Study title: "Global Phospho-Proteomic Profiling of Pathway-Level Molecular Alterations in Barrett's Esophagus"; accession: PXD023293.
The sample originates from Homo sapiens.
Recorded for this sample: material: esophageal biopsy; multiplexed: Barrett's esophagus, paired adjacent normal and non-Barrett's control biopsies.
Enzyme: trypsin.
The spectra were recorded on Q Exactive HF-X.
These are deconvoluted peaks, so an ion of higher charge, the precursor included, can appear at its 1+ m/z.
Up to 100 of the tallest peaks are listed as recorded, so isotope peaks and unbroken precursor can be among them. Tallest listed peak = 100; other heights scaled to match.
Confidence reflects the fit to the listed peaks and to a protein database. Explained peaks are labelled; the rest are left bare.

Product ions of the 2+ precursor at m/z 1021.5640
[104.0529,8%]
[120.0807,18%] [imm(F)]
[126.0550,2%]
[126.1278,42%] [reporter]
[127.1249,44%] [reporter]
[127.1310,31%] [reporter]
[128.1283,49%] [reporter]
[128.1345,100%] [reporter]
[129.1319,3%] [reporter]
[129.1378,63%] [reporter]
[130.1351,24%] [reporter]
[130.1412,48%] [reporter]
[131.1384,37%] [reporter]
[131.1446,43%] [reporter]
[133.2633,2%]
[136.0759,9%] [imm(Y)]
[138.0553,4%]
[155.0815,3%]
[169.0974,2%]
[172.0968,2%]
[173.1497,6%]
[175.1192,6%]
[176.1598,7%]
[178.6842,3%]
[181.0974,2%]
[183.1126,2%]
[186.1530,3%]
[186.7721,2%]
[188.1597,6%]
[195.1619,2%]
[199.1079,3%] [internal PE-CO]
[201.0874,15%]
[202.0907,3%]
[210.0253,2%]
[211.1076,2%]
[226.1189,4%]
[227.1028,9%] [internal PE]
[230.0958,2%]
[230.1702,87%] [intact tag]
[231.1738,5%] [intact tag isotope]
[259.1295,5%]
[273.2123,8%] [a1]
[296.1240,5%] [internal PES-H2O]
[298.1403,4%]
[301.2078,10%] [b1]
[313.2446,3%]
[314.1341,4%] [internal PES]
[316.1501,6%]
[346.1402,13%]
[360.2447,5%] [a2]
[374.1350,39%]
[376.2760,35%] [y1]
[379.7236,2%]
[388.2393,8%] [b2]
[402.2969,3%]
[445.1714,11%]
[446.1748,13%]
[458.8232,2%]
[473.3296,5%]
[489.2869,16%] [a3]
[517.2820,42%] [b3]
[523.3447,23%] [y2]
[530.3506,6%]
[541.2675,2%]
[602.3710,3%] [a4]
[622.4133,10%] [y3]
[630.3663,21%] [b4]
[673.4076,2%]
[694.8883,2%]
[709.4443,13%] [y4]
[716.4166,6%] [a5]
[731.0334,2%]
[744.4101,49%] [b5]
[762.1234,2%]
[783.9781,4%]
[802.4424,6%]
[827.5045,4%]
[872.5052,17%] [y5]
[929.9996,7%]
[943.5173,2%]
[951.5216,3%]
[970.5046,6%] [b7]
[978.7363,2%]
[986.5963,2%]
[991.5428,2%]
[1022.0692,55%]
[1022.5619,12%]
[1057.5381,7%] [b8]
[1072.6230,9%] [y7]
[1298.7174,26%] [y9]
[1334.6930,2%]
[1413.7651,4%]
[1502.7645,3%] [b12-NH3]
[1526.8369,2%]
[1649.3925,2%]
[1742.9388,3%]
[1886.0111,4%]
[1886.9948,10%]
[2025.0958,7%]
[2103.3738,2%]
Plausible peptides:
- [TMT6plex]-ASELNPESIYSVFK[TMT6plex] (confidence 0.99)
Mods: a TMT 6/10/11-plex tag on the N-terminus and a TMT 6/10/11-plex tag on K14
Calculated mass: 2041.1138 Da
Share of listed intensity explained: 73%
Bond coverage: 12 of 13
Protein: Superkiller complex protein 3 (SKIC3, Q6PGP7)
Protein positions: 624-637
Taxon: Homo sapiens
Precursor neutral mass: 2041.113 Da
Residues the ladder does not order: P6-E7